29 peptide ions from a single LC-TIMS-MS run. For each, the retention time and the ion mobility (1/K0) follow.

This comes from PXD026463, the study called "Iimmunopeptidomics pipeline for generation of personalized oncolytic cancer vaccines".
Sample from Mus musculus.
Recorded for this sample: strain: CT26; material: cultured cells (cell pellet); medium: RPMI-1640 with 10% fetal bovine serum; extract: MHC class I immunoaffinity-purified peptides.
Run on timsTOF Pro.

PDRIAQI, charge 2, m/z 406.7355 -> 1/K0 0.769, RT 15.0 min
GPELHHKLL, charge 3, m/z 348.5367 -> 1/K0 0.705, RT 12.7 min
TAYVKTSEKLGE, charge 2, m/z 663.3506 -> 1/K0 1.008, RT 11.0 min
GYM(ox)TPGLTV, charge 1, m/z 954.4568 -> 1/K0 1.111, RT 20.5 min
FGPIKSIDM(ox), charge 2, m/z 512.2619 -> 1/K0 0.848, RT 17.1 min
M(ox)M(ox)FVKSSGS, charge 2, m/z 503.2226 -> 1/K0 0.839, RT 8.5 min
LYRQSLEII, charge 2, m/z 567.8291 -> 1/K0 0.924, RT 21.0 min
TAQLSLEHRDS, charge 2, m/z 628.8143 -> 1/K0 0.983, RT 10.2 min
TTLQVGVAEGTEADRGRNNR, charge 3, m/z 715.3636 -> 1/K0 1.006, RT 11.8 min
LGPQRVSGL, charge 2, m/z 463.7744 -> 1/K0 0.808, RT 14.4 min
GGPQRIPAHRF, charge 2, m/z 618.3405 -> 1/K0 0.951, RT 9.6 min
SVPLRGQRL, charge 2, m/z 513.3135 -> 1/K0 0.900, RT 10.5 min
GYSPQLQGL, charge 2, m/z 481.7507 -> 1/K0 0.840, RT 21.1 min
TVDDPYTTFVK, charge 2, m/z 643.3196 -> 1/K0 0.959, RT 19.5 min
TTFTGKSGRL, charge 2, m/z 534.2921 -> 1/K0 0.907, RT 9.6 min
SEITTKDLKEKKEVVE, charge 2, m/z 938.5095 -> 1/K0 1.192, RT 11.0 min
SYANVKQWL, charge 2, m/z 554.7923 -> 1/K0 0.903, RT 20.4 min
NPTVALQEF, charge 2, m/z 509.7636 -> 1/K0 0.849, RT 16.5 min
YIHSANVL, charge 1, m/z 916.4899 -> 1/K0 1.125, RT 11.4 min
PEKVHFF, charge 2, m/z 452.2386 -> 1/K0 0.828, RT 17.6 min
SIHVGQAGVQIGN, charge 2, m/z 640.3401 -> 1/K0 0.972, RT 17.5 min
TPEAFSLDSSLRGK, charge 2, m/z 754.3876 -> 1/K0 1.105, RT 17.5 min
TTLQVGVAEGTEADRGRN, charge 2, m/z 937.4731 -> 1/K0 1.260, RT 13.5 min
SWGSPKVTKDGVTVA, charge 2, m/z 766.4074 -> 1/K0 1.070, RT 15.9 min
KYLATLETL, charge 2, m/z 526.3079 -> 1/K0 0.873, RT 20.8 min
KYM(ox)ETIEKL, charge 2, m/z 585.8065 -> 1/K0 0.936, RT 12.3 min
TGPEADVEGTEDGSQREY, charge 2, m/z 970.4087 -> 1/K0 1.137, RT 14.3 min
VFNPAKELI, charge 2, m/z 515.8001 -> 1/K0 0.907, RT 21.8 min
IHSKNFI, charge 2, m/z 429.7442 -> 1/K0 0.826, RT 14.5 min